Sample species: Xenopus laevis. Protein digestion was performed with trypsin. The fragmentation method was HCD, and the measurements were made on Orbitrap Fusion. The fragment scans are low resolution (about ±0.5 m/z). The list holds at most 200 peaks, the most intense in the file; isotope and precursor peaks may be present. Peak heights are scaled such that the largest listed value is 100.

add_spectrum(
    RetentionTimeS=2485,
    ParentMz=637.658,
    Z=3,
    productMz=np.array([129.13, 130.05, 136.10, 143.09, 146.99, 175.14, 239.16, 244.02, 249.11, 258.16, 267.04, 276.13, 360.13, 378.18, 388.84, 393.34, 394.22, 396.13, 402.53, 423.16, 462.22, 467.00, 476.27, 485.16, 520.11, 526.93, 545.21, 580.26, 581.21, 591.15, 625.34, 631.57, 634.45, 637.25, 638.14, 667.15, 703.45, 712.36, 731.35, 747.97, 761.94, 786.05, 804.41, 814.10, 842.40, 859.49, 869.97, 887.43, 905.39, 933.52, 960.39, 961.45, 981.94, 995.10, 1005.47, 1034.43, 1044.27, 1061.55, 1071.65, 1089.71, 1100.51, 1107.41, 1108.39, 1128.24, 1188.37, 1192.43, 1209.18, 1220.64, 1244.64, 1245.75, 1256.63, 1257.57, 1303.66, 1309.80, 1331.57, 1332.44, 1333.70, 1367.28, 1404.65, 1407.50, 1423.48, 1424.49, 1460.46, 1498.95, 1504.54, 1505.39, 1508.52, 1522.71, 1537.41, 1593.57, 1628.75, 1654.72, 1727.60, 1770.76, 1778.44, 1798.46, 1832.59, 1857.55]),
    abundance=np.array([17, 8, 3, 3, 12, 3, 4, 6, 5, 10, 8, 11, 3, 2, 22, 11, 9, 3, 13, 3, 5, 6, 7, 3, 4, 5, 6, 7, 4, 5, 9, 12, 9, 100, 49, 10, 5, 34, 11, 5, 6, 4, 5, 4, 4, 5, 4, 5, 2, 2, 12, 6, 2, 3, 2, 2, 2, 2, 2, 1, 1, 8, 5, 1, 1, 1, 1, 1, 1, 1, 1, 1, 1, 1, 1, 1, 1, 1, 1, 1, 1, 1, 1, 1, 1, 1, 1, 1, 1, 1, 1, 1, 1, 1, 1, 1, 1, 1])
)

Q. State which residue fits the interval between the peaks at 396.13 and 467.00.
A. Measured gap 70.87 versus residue mass 71.04: a match to alanine (A).

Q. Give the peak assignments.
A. y1-H2O 129.13, y1 146.99, b2 267.04, y2 276.13, b3 396.13, b7++ 402.53, b11+++ 423.16, b4 467.00, b8++ 476.27, b9++ 526.93, y5 545.21, b5 580.26, b5 iso1 581.21, b10++ 591.15, b11-H2O++ 625.34, prec-H2O+++ 631.57, b11++ 634.45, b6 667.15, b13-H2O++ 703.45, b13++ 712.36, y7 731.35, b14++ 761.94, y8-NH3 842.40, y8 859.49, y16++ 887.43, y9 960.39, y9 iso1 961.45, b9-H2O 1034.43, y10 1107.41, y10 iso1 1108.39, y11 1244.64, y11 iso1 1245.75, y12 1331.57, y12 iso1 1332.44, b13 1423.48, b14 1522.71

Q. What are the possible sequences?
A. HEEAISHFTQSVGVIEK
Certainty: 0.99
Also possible: -

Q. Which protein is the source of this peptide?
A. Uncharacterized protein LOC734974 isoform X1 (nasp.L, A0A8J0V3J4), residues 422 to 438 (shared; other genes: 1).

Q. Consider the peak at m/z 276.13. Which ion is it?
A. The peak at m/z 276.13 belongs to y2, i.e. the last 2 residues (EK), charge 1+.